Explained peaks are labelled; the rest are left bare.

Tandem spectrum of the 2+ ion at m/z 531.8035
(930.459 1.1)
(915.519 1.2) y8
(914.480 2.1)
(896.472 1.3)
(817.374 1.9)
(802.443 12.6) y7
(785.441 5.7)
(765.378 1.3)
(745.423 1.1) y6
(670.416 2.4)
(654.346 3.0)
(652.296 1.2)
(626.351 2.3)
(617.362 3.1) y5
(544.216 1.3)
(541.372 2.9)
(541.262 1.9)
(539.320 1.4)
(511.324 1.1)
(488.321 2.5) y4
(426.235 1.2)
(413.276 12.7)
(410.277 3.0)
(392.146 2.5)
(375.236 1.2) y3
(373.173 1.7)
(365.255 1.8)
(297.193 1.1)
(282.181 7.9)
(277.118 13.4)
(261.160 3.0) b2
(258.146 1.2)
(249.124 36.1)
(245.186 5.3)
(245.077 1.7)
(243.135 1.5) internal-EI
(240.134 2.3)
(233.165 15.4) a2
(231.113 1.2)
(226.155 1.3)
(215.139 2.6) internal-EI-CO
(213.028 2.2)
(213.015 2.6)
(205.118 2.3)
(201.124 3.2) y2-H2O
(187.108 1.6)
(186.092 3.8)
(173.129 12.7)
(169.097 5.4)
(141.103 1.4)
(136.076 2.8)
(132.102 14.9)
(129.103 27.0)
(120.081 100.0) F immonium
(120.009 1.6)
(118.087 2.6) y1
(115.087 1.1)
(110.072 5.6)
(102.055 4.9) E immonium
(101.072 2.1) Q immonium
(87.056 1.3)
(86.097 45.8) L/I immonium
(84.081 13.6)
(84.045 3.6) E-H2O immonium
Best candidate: FLGQEIRTV
Probability correct: 99%
Monoisotopic mass: 1061.5869 Da
Precursor error: +5.2 ppm
Explained intensity: 48%
Bonds covered: 7 of 8
Taxon: Homo sapiens
Residues the ladder does not order: R7-T8

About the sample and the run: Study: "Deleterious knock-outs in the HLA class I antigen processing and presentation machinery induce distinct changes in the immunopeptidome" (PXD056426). Taxon: Homo sapiens. Recorded for this sample: strain: HAP1; material: cultured cells; extract: HLA class I immunopeptides (W6/32 immunoprecipitation). No enzymatic digestion preceded the measurement of these peptides. The fragmentation method was HCD, and the measurements were made on Q Exactive HF.